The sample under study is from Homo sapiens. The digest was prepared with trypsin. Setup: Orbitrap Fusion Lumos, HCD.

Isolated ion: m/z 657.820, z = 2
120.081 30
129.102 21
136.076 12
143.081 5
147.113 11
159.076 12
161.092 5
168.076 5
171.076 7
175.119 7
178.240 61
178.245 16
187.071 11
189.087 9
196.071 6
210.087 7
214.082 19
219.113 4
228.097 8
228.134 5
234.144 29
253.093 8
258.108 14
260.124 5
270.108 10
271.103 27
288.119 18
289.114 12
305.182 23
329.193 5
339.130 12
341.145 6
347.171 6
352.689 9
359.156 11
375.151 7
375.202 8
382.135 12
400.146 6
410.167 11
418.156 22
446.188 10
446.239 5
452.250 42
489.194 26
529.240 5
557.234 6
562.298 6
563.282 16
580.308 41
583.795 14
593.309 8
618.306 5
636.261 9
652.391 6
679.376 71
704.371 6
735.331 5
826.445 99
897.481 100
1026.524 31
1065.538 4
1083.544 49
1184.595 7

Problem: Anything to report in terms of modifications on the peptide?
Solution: Yes, the peptide bears carbamylation on the N-terminus.

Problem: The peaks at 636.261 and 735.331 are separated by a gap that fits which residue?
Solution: The gap comes to 99.070. The residue that fits is valine (V), residue mass 99.068.

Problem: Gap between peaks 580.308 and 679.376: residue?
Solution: Subtraction gives 99.068, which matches the residue mass of valine (V) (99.068).

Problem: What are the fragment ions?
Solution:
147.113,y1
234.144,y2
305.182,y3
452.250,y4
580.308,y5
679.376,y6
826.445,y7
897.481,y8
1026.524,y9
1083.544,y10
1184.595,y11
289.114,b3
418.156,b4
489.194,b5
636.261,b6
735.331,b7
129.102,y1-H2O
562.298,y5-H2O
563.282,y5-NH3
1065.538,y10-H2O
583.795,y11-H2O 2+
214.082,b2-H2O
271.103,b3-H2O
400.146,b4-H2O
159.076,internal TG
187.071,internal GE
219.113,internal AF
228.134,internal VQ
258.108,internal GEA
270.108,internal TGE-H2O
288.119,internal TGE
347.171,internal QFA
359.156,internal TGEA
375.202,internal FVQ
446.239,internal AFVQ
120.081,F immonium

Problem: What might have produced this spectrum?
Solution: (+43.01)-STGEAFVQFASK
Chance of being right: 0.85
Other contenders: none in contention

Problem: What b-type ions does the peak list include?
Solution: b3, b4, b5, b6 and b7.

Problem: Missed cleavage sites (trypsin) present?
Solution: No missed sites.